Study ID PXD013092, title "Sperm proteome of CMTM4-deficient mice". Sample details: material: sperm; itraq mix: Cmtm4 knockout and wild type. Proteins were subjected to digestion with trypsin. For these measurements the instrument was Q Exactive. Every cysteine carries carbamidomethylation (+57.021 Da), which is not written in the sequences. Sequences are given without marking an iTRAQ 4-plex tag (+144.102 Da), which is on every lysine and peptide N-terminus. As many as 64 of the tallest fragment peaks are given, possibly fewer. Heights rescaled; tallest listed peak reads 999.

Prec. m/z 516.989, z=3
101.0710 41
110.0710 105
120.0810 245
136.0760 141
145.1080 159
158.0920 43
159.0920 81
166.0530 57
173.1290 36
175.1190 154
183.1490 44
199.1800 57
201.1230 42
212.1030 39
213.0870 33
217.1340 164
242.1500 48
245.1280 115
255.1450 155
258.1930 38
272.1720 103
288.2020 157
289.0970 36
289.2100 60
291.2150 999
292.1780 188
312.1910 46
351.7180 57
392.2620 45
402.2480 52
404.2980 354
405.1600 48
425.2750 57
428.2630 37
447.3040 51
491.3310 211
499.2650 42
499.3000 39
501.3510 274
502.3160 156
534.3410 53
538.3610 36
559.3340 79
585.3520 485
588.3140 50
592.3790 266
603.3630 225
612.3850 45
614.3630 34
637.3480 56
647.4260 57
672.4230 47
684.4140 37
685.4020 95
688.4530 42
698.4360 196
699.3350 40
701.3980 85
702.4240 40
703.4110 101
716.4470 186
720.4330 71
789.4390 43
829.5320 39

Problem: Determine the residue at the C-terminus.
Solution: That is lysine (K).

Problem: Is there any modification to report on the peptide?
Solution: The answer is no.

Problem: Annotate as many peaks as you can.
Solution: 291.2150 y1 +K, 404.2980 y2 +I, 491.3310 y3 +S, 592.3790 y4 +T, 720.4330 y5 +Q, 292.1780 b1 +F, 502.3160 b3 +PI, 603.3630 b4 +T, 716.4470 b5 +L, 829.5320 b6 +L, 702.4240 y5-18, 703.4110 y5-17, 351.7180 y5-18^2+, 585.3520 b4-18, 698.4360 b5-18, 688.4530 a5, 173.1290 int SI-28, 201.1230 int SI, 242.1500 int LQ, 312.1910 int PIT, 425.2750 int PITL, 538.3610 int PITLL, 101.0710 imm Q, 120.0810 imm F, 145.1080 tag ion

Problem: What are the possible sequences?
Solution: FPITLLQTSIK (0.99)